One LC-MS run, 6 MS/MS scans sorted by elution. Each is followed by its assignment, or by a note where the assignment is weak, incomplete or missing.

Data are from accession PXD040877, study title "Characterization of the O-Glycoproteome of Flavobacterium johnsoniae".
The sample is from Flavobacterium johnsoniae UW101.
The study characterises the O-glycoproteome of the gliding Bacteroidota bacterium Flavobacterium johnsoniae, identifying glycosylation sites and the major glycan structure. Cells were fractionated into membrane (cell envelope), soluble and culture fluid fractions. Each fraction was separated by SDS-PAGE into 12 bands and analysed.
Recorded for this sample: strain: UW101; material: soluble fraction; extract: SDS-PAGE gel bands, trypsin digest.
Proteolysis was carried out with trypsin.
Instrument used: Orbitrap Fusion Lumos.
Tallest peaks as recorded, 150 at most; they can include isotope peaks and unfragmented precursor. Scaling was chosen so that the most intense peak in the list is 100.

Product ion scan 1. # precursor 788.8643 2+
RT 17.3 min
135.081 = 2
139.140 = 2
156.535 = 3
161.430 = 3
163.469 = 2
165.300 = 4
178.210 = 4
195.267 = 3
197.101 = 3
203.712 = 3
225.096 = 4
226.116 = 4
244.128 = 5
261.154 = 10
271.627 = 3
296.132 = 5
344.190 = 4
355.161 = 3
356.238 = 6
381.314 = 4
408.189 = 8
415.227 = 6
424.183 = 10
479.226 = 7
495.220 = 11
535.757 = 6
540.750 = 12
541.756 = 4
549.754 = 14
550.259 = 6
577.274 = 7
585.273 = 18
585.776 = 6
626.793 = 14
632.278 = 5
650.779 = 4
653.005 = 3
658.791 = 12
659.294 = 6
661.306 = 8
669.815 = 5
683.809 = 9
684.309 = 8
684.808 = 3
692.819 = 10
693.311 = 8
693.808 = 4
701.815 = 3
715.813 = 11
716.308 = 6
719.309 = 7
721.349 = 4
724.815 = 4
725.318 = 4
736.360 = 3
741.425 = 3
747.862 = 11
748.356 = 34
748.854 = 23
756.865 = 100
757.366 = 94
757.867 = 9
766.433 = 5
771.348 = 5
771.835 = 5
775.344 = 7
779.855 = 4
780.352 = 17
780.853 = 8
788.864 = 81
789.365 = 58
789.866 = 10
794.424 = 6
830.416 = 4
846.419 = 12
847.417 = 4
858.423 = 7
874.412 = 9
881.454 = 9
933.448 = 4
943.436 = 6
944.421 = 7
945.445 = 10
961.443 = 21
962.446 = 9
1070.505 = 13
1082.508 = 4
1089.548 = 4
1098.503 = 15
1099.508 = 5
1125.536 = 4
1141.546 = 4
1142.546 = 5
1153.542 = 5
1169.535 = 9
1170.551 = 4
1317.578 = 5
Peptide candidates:
* RAM[Dioxidation]VGNNVSHAM[Oxidation]NK	0.85
Molecular formula: C61H105N23O22S2 | Calculated monoisotopic mass: 1575.7246 Da | Mass error: -6.7 ppm | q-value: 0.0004
Fragment assignments: y2 (261.15) | y3 (408.19) | y4 (479.23) | b6 (661.31) | b7 (775.34) | b8 (874.41) | b9 (961.44) | b10 (1098.50) | b10++ (549.75) | b11 (1169.54) | b11++ (585.27) | b12++ (658.79) | b13++ (715.81) | y2-NH3 (244.13) | y3-CH4SO (344.19) | y4-CH4SO (415.23) | y13-H2O++ (701.82) | b9-H2O (943.44) | b9-NH3 (944.42) | b10-H2O++ (540.75) | a8 (846.42) | a9 (933.45) | a10 (1070.51) | a11 (1141.55) | prec-CH4SO++ (756.87) | prec-H2O++ (779.86) | prec-NH3++ (780.35) | prec++ (788.86) | internal-SHA (296.13) | b10++ iso1 (550.26) | b11++ iso1 (585.78) | b12++ iso1 (659.29) | b13++ iso1 (716.31) | prec-CH4SO++ iso1 (757.37) | prec-CH4SO++ iso2 (757.87) | prec-NH3++ iso1 (780.85) | prec++ iso1 (789.37) | prec++ iso2 (789.87) | a8 iso1 (847.42) | b9 iso1 (962.45) | b10 iso1 (1099.51) | a11 iso1 (1142.55)

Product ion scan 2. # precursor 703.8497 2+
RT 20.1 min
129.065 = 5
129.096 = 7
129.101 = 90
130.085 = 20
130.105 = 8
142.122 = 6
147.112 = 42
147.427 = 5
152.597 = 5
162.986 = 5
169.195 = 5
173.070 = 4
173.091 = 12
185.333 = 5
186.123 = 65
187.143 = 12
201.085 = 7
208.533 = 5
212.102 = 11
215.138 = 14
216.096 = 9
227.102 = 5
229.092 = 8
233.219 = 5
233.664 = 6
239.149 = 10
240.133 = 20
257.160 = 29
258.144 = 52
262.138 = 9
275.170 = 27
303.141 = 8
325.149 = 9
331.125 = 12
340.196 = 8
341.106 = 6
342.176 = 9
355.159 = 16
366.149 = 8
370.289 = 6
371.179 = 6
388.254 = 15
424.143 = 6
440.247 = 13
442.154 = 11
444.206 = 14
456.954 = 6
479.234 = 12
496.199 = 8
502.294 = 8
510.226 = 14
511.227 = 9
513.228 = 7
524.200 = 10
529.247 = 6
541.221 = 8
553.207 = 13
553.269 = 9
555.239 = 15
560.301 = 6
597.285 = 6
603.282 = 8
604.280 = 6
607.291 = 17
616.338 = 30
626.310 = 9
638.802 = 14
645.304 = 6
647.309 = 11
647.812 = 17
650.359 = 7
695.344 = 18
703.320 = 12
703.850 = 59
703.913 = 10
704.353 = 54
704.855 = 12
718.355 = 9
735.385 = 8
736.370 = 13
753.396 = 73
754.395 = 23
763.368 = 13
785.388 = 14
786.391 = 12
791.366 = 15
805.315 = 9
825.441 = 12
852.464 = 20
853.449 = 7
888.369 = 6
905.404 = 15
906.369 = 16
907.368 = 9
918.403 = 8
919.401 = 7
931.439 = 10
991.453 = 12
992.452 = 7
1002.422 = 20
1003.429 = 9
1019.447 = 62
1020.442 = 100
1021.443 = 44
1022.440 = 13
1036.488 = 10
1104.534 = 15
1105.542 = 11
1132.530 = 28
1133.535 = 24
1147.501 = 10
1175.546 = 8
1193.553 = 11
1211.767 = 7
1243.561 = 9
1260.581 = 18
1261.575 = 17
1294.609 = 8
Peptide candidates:
* LTD[Dehydrated]DQVHNNIQK	0.45
* LTDD[Dehydrated]QVHNNIQK	0.45
Fragment assignments, assuming the first: y1 (147.11) | y2 (275.17) | y3 (388.25) | y4 (502.29) | y5 (616.34) | y6 (753.40) | y7 (852.46) | y11++ (647.31) | b2 (215.14) | b5 (555.24) | b7 (791.37) | b8 (905.40) | b9 (1019.45) | b9++ (510.23) | b10 (1132.53) | b11 (1260.58) | y1-H2O (129.10) | y1-NH3 (130.09) | y2-H2O (257.16) | y2-NH3 (258.14) | y6-NH3 (736.37) | y10-NH3 (1175.55) | y11-NH3++ (638.80) | b8-H2O++ (444.21) | b9-NH3 (1002.42) | b11-NH3 (1243.56) | a2 (187.14) | a7 (763.37) | a9 (991.45) | a10 (1104.53) | prec-NH3++ (695.34) | prec++ (703.85) | internal-D[Dehydrated]DQ (341.11) | internal-NNI (342.18) | internal-HNN (366.15) | internal-TD[Dehydrated]DQ (442.15) | internal-QVHN (479.23) | y1-H2O iso1 (130.11) | y11++ iso1 (647.81) | prec++ iso1 (704.35) | prec++ iso2 (704.86) | y6 iso1 (754.40) | a9 iso1 (992.45) | b9-NH3 iso1 (1003.43) | a10 iso1 (1105.54) | b10 iso1 (1133.54) | b11 iso1 (1261.58)

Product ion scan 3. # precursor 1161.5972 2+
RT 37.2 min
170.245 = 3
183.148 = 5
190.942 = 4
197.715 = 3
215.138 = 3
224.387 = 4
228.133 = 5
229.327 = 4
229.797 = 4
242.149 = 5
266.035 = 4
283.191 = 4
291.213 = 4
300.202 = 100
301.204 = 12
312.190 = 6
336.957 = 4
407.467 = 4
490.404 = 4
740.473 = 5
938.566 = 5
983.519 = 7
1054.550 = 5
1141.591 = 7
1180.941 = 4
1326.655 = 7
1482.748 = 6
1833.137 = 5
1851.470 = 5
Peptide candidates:
* AGIAPLTTDGVNASAGGVQINDPR[Dimethyl]	0.40
Fragment assignments: y2 (300.20) | y9 (983.52) | y10 (1054.55) | y11 (1141.59) | y13 (1326.66) | y15 (1482.75) | b3 (242.15) | internal-LT (215.14) | internal-VQ (228.13) | internal-PLT (312.19) | y2 iso1 (301.20)

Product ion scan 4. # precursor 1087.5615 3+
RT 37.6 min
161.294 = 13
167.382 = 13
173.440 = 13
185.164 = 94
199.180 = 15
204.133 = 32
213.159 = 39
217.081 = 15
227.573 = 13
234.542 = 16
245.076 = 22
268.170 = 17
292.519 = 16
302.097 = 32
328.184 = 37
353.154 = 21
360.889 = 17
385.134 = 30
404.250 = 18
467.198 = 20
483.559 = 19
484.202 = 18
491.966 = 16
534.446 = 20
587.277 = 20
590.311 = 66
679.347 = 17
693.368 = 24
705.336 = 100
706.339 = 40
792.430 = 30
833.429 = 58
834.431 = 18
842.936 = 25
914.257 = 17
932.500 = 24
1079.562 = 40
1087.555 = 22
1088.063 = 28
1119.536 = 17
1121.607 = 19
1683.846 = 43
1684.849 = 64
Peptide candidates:
* LVDEGTGIVLNTHNIPYGSSIFVKDGETVGK picked at isotope +1	0.90
Molecular formula: C145H231N37O48 | Calculated monoisotopic mass: 3258.6772 Da | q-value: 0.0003
Fragment assignments: y2 (204.13) | y4 (404.25) | y6 (590.31) | y7 (705.34) | y8 (833.43) | y9 (932.50) | y10 (1079.56) | y16 (1683.85) | b2 (213.16) | b3 (328.18) | a2 (185.16) | internal-DE-CO (217.08) | internal-DE (245.08) | internal-DEG (302.10) | internal-NTH (353.15) | internal-NTHN (467.20) | y7 iso1 (706.34) | y8 iso1 (834.43) | y16 iso1 (1684.85)

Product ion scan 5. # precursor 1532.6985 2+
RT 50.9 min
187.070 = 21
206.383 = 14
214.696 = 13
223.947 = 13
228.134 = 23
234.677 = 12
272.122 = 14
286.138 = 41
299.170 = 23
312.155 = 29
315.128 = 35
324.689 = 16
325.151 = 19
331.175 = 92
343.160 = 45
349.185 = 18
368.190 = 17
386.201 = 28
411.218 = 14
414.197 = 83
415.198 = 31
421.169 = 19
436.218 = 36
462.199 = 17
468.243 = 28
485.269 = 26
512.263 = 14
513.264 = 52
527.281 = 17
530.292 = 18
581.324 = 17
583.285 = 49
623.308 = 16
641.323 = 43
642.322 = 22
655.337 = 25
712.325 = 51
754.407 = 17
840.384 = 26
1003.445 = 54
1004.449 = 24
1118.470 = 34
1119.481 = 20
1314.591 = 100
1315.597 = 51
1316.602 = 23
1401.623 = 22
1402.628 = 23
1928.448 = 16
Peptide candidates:
* AGVDAVQIFDSWGGM[Oxidation]LSPVDYQEFSW[Oxidation]K	0.50
* AGVDAVQIFDSW[Oxidation]GGMLSPVDYQEFSW[Oxidation]K	0.25
Fragment assignments, assuming the first: y2 (349.19) | y3 (436.22) | y4 (583.29) | y5 (712.33) | y6 (840.38) | y7 (1003.45) | y8 (1118.47) | y10 (1314.59) | y11 (1401.62) | b3 (228.13) | b4 (343.16) | b5 (414.20) | b6 (513.26) | b7 (641.32) | b8 (754.41) | y2-H2O (331.18) | b4-H2O (325.15) | b7-H2O (623.31) | a5 (386.20) | a6 (485.27) | internal-DA (187.07) | internal-GVD (272.12) | internal-VDA (286.14) | internal-AVQ (299.17) | internal-PVD (312.16) | internal-YQE (421.17) | b5 iso1 (415.20) | b7 iso1 (642.32) | y7 iso1 (1004.45) | y8 iso1 (1119.48) | y10 iso1 (1315.60) | y10 iso2 (1316.60) | y11 iso1 (1402.63)

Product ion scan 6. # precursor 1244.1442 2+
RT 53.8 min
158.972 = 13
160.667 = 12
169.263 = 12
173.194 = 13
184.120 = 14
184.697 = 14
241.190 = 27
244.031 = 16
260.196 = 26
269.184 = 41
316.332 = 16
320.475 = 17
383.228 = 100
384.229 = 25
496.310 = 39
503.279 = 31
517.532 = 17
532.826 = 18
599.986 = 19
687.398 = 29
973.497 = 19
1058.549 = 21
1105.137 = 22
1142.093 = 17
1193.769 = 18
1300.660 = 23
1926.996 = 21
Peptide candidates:
* [Acetyl]-LLNLFSNETILENQEAINELK	0.40
Fragment assignments: y2 (260.20) | y4 (503.28) | y6 (687.40) | y9 (1058.55) | y11 (1300.66) | b2 (269.18) | b3 (383.23) | b4 (496.31) | b8 (973.50) | a2 (241.19) | b3 iso1 (384.23)